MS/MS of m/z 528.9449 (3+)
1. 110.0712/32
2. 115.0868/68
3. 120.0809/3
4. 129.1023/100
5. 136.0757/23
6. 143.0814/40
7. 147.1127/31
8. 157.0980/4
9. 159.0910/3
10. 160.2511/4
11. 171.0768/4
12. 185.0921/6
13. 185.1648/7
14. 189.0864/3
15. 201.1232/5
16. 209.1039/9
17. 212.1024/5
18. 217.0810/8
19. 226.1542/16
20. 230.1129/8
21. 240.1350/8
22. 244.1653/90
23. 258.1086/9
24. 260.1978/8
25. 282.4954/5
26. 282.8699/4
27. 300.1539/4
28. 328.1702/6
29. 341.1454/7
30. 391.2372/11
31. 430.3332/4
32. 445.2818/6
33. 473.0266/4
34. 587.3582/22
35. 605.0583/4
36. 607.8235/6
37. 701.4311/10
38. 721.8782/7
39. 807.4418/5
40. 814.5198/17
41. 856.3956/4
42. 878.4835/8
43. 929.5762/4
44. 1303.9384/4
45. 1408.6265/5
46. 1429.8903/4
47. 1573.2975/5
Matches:
1. AADIAHQAGYPVMLK: firm, 99%
PTMs: none
Calculated monoisotopic mass: 1583.8130 Da
Share of listed intensity explained: 61%
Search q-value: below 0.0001
Order not fixed by the main ion series: A5-Q7, G9-Y10, P11-V12
Fragment assignments: y1-H2O = 129.1023, a2 = 115.0868, b2 = 143.0814, immonium H = 110.0712, y1 = 147.1127, immonium Y = 136.0757, y5 = 587.3582, y3 = 391.2372, b3 = 258.1086, int. AH = 209.1039, a3 = 230.1129, y2 = 260.1978, y8 = 878.4835, y13++ = 721.8782, int. PVM = 328.1702, y11++ = 607.8235, y7 = 807.4418, int. ADI = 300.1539

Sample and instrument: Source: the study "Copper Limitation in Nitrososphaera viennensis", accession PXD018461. Sample from Nitrososphaera viennensis EN76. The proteins were cleaved with trypsin. Instrument | Q Exactive Plus. Peaks come from MaxQuant's processed lists, in which most multiply charged fragments are given as 1+.